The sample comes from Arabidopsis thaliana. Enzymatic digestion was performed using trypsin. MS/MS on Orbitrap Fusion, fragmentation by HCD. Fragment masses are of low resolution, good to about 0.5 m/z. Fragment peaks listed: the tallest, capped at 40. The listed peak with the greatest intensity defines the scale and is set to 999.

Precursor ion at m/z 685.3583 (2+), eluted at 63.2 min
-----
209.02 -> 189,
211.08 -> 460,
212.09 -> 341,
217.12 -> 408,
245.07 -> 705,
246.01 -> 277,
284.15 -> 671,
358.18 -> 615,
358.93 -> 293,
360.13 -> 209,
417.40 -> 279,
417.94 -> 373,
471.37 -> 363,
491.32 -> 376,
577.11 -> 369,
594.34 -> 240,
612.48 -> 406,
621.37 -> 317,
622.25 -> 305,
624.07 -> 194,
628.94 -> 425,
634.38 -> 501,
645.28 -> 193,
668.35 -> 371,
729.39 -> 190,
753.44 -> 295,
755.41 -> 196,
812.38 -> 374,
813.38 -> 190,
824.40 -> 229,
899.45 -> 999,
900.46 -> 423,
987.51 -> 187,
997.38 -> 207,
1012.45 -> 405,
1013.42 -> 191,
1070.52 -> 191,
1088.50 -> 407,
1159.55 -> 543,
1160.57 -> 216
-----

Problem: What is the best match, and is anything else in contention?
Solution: LPFLSGSVDAVHAG (99%)

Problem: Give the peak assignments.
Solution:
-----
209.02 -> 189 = unassigned,
211.08 -> 460 = b2,
212.09 -> 341 = unassigned,
217.12 -> 408 = unassigned,
245.07 -> 705 = unassigned,
246.01 -> 277 = unassigned,
284.15 -> 671 = y3,
358.18 -> 615 = b3,
358.93 -> 293 = unassigned,
360.13 -> 209 = unassigned,
417.40 -> 279 = unassigned,
417.94 -> 373 = unassigned,
471.37 -> 363 = b4,
491.32 -> 376 = unassigned,
577.11 -> 369 = unassigned,
594.34 -> 240 = unassigned,
612.48 -> 406 = b12^2+,
621.37 -> 317 = unassigned,
622.25 -> 305 = unassigned,
624.07 -> 194 = unassigned,
628.94 -> 425 = y13^2+,
634.38 -> 501 = unassigned,
645.28 -> 193 = unassigned,
668.35 -> 371 = y7,
729.39 -> 190 = unassigned,
753.44 -> 295 = unassigned,
755.41 -> 196 = y8,
812.38 -> 374 = y9,
813.38 -> 190 = y9 isotope,
824.40 -> 229 = unassigned,
899.45 -> 999 = y10,
900.46 -> 423 = y10 isotope,
987.51 -> 187 = b10,
997.38 -> 207 = unassigned,
1012.45 -> 405 = y11,
1013.42 -> 191 = y11 isotope,
1070.52 -> 191 = unassigned,
1088.50 -> 407 = unassigned,
1159.55 -> 543 = y12,
1160.57 -> 216 = y12 isotope
-----

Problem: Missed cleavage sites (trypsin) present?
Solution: No missed cleavages.

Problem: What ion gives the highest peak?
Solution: The ion at m/z 899.45 is y10, corresponding to the last 10 residues (SGSVDAVHAG), charge 1+.

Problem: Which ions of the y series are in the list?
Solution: y3, y7, y8, y9, y10, y11, y12 and y13.

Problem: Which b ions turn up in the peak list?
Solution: b2, b3, b4, b10 and b12.